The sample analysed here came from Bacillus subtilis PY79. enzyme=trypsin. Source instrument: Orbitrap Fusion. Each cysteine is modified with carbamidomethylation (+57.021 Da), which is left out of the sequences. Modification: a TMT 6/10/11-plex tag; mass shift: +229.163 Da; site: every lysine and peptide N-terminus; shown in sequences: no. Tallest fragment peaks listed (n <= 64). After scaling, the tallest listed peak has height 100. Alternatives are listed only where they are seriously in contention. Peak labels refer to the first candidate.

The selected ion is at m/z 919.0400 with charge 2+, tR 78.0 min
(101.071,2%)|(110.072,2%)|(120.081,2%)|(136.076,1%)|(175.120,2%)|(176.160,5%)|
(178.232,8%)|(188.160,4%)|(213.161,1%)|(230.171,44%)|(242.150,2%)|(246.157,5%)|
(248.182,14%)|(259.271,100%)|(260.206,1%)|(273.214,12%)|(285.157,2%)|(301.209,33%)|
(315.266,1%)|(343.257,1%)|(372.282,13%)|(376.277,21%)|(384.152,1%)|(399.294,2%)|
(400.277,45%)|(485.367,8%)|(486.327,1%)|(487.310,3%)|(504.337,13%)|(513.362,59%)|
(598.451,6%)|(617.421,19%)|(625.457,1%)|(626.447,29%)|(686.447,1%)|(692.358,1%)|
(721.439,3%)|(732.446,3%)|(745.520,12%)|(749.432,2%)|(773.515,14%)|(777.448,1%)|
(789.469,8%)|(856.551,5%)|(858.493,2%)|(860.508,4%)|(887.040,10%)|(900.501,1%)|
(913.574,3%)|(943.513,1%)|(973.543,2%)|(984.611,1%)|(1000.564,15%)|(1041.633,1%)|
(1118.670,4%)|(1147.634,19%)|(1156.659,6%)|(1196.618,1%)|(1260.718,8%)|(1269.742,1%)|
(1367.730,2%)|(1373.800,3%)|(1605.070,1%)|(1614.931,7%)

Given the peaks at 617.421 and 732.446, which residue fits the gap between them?
The residue matching the gap of 115.025 is aspartate (D), residue mass 115.027.

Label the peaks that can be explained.
y1 +K 376.277; y2 +Q 504.337; y3 +I 617.421; y4 +D 732.446; y5 +G 789.469; y6 +A 860.508; b1 +A 301.209; b2 +V 400.277; b3 +L 513.362; b4 +I 626.447; b5 +F 773.515; y2-H2O 486.327; y2-NH3 487.310; y7-NH3 900.501; y8-CH4SO 1000.564; y9-CH4SO 1147.634; y10-CH4SO 1260.718; y11-CH4SO 1373.800; b6-CH4SO 856.551; b7-CH4SO 913.574; b8-CH4SO 984.611; b9-CH4SO 1041.633; b10-CH4SO 1156.659; b11-CH4SO 1269.742; a1 273.214; a2 372.282; a3 485.367; a4 598.451; a5 745.520; p-CH4SO++ 887.040; internal VL 213.161; internal IQ 242.150; immonium Q 101.071; immonium F 120.081; intact tag 230.171

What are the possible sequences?
AVLIFM[Oxidation]GAGDIQK - 0.99

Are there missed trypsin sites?
No.

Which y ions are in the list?
y1, y2, y3, y4, y5 and y6.

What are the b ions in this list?
b1, b2, b3, b4 and b5.